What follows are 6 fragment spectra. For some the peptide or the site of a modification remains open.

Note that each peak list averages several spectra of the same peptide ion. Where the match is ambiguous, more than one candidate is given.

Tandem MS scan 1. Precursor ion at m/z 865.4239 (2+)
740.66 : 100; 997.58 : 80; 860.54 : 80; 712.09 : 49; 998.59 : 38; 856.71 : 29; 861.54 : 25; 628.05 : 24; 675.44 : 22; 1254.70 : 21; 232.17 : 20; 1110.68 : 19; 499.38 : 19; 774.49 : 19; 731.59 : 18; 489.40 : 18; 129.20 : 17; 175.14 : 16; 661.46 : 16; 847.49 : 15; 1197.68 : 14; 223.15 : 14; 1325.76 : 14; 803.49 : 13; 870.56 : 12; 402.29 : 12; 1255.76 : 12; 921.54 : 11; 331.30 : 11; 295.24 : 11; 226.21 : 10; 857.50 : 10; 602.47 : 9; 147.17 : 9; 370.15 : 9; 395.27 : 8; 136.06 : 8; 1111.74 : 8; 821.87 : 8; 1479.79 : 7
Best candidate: SYGPAGSIHGQWSAVGR
Conf.: 99%
Calculated mass: 1728.8332 Da
Identified fragments: 136.06 -> imm(Y) | 175.14 -> y1 | 223.15 -> a2 | 232.17 -> y2 | 331.30 -> y3 | 402.29 -> y4 | 489.40 -> y5 | 499.38 -> y9^2 | 602.47 -> b7-H2O | 628.05 -> y12^2 | 675.44 -> y6 | 712.09 -> y14^2 | 731.59 -> y15-H2O^2 | 740.66 -> y15^2 | 803.49 -> y7 | 821.87 -> y16^2 | 856.71 -> parent-H2O^2 | 860.54 -> y8 | 861.54 -> y8 iso1 | 870.56 -> b9 | 997.58 -> y9 | 998.59 -> y9 iso1 | 1110.68 -> y10 | 1111.74 -> y10 iso1 | 1197.68 -> y11 | 1254.70 -> y12 | 1255.76 -> y12 iso1 | 1325.76 -> y13 | 1479.79 -> y15

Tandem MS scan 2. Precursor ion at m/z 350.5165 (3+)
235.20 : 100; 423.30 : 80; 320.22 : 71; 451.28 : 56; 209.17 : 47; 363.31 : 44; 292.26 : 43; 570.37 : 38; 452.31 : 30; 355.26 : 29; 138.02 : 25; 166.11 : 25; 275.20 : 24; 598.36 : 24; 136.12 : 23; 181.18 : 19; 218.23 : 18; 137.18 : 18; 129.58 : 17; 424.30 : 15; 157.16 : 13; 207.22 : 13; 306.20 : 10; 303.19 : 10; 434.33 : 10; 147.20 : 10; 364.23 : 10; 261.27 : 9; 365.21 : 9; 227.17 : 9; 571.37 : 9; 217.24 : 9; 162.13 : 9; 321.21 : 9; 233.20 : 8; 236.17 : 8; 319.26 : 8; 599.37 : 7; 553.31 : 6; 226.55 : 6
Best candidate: RYMFPHAK
Conf.: 99%
Calculated mass: 1048.5277 Da
Identified fragments: 136.12 -> imm(Y) | 147.20 -> y1 | 218.23 -> y2 | 292.26 -> a2 | 303.19 -> b2-NH3 | 320.22 -> b2 | 355.26 -> y3 | 423.30 -> a3 | 451.28 -> b3 | 598.36 -> b4

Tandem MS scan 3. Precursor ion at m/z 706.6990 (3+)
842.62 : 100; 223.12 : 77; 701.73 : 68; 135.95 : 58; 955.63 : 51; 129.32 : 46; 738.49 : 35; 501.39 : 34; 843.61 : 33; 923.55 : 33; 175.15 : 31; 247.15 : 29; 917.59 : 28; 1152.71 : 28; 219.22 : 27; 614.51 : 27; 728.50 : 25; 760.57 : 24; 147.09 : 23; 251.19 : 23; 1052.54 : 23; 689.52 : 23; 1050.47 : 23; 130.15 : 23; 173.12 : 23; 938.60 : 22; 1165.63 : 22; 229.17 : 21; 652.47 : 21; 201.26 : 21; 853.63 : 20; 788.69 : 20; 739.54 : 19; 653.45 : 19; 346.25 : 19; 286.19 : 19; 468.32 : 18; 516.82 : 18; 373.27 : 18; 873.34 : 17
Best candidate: SYEDKDPQSLINNIQVVR
Conf.: 99%
Calculated mass: 2117.0753 Da
Identified fragments: 135.95 -> imm(Y) | 175.15 -> y1 | 223.12 -> a2 | 251.19 -> b2 | 373.27 -> y3 | 501.39 -> y4 | 516.82 -> b9-H2O^2 | 614.51 -> y5 | 728.50 -> y6 | 738.49 -> b6 | 739.54 -> b6 iso1 | 842.62 -> y7 | 843.61 -> y7 iso1 | 873.34 -> b15^2 | 938.60 -> y8-NH3 | 955.63 -> y8 | 1050.47 -> b9

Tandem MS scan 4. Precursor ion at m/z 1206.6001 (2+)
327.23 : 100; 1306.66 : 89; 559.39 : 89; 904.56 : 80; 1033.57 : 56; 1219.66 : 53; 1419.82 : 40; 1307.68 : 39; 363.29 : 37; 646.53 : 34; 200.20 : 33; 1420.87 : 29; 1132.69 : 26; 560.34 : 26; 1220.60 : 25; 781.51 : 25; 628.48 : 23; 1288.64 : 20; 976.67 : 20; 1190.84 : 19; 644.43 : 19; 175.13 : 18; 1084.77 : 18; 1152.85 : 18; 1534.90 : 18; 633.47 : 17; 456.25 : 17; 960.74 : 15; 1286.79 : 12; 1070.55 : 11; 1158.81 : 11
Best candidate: VINIYENFLSSVESGNSPVSEK
Conf.: 90%
Calculated mass: 2411.1856 Da
Identified fragments: 327.23 -> b3 | 363.29 -> y3 | 559.39 -> y5 | 560.34 -> y5 iso1 | 628.48 -> y6-H2O | 646.53 -> y6 | 904.56 -> y9 | 976.67 -> b8-NH3 | 1033.57 -> y10 | 1132.69 -> y11 | 1219.66 -> y12 | 1220.60 -> y12 iso1 | 1288.64 -> y13-H2O | 1306.66 -> y13 | 1307.68 -> y13 iso1 | 1419.82 -> y14 | 1420.87 -> y14 iso1

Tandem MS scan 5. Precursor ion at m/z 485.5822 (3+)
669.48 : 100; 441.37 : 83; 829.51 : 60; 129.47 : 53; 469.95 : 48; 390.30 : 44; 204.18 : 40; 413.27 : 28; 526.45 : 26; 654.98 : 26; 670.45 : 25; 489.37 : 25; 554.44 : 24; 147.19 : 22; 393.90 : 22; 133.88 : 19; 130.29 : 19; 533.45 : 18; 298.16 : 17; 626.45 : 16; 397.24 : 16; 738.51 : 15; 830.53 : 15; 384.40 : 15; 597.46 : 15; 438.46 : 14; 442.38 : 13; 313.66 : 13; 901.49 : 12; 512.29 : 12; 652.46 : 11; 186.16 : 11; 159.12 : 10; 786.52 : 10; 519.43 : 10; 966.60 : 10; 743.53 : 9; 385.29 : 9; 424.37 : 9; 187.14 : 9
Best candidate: RVAGGIDC(cam)HVWGK
Conf.: 99%
Calculated mass: 1453.7249 Da
Identified fragments: 147.19 -> y1 | 159.12 -> imm(W) | 204.18 -> y2 | 384.40 -> b4 | 390.30 -> y3 | 393.90 -> y6^2 | 424.37 -> b5-NH3 | 441.37 -> b5 | 442.38 -> b5 iso1 | 489.37 -> y4 | 533.45 -> b10^2 | 554.44 -> b6 | 626.45 -> y5 | 652.46 -> b7-NH3 | 654.98 -> b12^2 | 669.48 -> b7 | 670.45 -> b7 iso1 | 786.52 -> y6 | 829.51 -> b8 | 830.53 -> b8 iso1 | 901.49 -> y7 | 966.60 -> b9

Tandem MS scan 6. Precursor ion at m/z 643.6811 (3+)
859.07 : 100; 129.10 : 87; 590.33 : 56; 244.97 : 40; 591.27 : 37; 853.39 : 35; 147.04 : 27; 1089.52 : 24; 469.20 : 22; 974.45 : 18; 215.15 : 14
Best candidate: VIDELKEQNGNVASTLAK
Conf.: 60%
Identified fragments: 129.10 -> y1-H2O | 147.04 -> y1 | 469.20 -> b8-H2O^2 | 590.33 -> y6 | 859.07 -> y16^2 | 974.45 -> y10

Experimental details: Organism(s): Zea mays. Fragment ions were generated by HCD. Expect fragment mass errors of up to 0.5 m/z.